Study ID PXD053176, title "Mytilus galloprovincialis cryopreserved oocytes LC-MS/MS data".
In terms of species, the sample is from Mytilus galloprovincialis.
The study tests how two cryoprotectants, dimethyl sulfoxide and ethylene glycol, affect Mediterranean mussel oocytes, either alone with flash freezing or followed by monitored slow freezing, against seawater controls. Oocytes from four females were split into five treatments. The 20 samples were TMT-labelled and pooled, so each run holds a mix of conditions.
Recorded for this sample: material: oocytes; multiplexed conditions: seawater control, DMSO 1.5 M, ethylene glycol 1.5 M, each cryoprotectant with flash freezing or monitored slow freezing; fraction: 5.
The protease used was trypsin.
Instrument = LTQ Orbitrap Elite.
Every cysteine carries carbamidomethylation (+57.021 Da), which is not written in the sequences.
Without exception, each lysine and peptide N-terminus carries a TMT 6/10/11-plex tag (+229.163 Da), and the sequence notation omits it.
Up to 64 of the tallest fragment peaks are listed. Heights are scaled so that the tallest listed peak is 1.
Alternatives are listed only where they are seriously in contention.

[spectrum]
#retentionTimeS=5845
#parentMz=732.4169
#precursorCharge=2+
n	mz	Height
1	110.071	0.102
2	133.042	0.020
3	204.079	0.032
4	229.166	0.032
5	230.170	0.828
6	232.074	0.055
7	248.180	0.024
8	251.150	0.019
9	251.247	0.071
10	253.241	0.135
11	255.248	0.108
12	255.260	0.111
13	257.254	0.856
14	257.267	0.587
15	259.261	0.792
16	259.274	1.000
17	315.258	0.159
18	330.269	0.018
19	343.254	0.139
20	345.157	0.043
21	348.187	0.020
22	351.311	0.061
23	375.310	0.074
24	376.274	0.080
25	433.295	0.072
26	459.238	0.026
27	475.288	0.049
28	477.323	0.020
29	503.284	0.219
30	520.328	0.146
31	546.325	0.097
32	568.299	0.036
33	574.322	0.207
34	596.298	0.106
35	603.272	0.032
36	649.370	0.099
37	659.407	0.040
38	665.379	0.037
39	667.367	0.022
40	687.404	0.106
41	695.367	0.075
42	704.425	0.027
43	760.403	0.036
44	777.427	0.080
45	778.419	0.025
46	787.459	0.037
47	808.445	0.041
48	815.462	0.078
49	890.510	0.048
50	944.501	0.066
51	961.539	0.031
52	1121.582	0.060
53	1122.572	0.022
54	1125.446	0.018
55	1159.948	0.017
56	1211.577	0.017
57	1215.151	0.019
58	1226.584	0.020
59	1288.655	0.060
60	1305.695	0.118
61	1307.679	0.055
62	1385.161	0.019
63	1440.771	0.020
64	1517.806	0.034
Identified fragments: 133.042 Imm-C(cam), 230.170 whole tag, 315.258 a1+, 343.254 b1+, 345.157 CAL internal, 376.274 y1+, 433.295 y2+, 475.288 a2+, 503.284 b2+, 520.328 y3+, 546.325 a3+, 574.322 b3+, 649.370 y4+, 659.407 a4+, 687.404 b4+, 760.403 y5-NH3+, 777.427 y5+, 815.462 b5+, 890.510 y6+, 944.501 b6+, 1121.582 y8+
Ranking:
1. ICALQESGK, probability 99%
PTMs: only the fixed ones; Cleavages seen: 8 of 8; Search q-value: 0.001; Observed mass: 1462.819 Da; Termini: one end was not made by the enzyme; Stretches of unproven order: none